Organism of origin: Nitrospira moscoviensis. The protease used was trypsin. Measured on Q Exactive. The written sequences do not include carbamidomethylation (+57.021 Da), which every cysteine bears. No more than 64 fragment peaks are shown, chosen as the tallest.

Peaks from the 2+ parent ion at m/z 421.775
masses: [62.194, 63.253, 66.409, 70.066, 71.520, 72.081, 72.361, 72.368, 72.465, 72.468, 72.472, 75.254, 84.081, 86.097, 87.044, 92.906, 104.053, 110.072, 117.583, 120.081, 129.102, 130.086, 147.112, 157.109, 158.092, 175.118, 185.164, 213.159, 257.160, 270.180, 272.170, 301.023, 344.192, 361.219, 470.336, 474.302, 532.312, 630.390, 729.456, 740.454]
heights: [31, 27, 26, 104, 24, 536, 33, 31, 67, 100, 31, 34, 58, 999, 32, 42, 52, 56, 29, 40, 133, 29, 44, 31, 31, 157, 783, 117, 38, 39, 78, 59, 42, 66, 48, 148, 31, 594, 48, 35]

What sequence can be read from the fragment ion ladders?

Taking the precursor at m/z 421.775 with its charge of 2+, we get a neutral mass of 841.535 Da.

y series (read from the C-terminus; start 19.018, water plus a proton):
y1 175.118: +156.100 = R
y3 361.219: +186.101 = possibly S + V
y4 474.302: +113.083 = L/I
y 630.390: +156.088 = possibly R, or G + V
y 729.456: +99.066 = V
The last y ion falls 113.09 short of MH+, which corresponds to L/I

Start at 1.007 (a proton) and follow the b series from the N-terminus:
b2 213.159: +212.152 = possibly L/I + V
b3 270.180: +57.021 = G

Joining the ladders at b 270.180 and y 474.302: 99.07 = V

So far the sequence reads LVGVL(186.101 Da)R, with masses in place of the unread parts. Any L could be I.

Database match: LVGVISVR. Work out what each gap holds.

186.101 = SV (calculated 186.100)
Peptide mass: 841.539 Da (calculated).

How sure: 0.99
Peak labels:
86.097	imm L/I
185.164	a(2)
630.390	y(6)
72.081	imm V
175.118	y(1)
474.302	y(4)
213.159	b(2)
361.219	y(3)
729.456	y(7)
344.192	y(3)-NH3
270.180	b(3)
257.160	y(2)-NH3
157.109	y(1)-H2O
158.092	y(1)-NH3